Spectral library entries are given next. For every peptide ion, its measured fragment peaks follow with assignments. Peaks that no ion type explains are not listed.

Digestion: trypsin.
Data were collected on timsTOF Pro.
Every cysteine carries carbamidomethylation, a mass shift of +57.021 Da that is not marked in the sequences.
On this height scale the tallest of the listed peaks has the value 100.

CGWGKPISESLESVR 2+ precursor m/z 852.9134
218.055  33 b2
404.133  25 b3
461.158  37 b4
589.248  83 b5
651.360  22 y12^2+
819.404  17 y7
844.405  54 precursor-NH3^2+
906.459  21 y8
1019.550  28 y9
1102.489  17 b10
1116.578  100 y10
1487.783  25 y13
ID confidence: 0.99